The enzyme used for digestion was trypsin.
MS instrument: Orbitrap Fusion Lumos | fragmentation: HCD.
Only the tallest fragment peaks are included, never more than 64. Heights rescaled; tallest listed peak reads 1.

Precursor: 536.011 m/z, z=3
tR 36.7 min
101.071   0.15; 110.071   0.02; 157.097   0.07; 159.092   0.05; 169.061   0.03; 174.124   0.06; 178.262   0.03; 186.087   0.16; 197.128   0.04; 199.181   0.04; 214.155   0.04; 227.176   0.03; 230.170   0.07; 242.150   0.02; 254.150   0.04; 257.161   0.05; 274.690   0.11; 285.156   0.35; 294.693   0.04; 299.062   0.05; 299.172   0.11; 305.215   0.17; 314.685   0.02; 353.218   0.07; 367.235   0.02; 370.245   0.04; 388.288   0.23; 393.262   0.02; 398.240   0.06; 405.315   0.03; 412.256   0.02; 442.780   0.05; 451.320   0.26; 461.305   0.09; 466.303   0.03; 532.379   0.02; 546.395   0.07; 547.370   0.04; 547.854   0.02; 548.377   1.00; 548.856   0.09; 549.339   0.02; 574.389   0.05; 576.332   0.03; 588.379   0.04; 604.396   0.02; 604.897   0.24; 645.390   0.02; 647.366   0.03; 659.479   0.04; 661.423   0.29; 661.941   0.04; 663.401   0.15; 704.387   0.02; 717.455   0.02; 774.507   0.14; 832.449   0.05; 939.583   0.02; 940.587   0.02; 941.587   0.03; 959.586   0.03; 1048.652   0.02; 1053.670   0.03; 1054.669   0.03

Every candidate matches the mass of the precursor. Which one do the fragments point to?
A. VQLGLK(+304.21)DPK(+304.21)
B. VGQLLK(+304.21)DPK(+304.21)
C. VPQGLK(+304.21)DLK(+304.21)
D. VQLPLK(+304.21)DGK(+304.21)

B: VGQLLK(+304.21)DPK(+304.21). Matched ions (b and y): 6 for A, 8 for B, 2 for C and 1 for D.

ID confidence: 99%
Marked peaks: 548.38 [y2+], 285.16 [b3+], 661.42 [internal-LK(+304.21)D], 451.32 [y1+], 604.90 [y5++], 305.22 [whole tag], 186.09 [internal-GQ], 663.40 [y3+], 101.07 [immonium Q], 774.51 [internal-LLK(+304.21)D], 274.69 [y2++], 299.17 [internal-GQL], 157.10 [b2+], 546.40 [internal-LK(+304.21)], 398.24 [b4+], 257.16 [a3+], 659.48 [internal-LLK(+304.21)], 370.25 [a4+], 199.18 [internal-LL-CO], 214.16 [internal-QL-CO], 227.18 [internal-LL], 242.15 [internal-QL], 412.26 [internal-GQLL], 645.39 [y3-H2O+]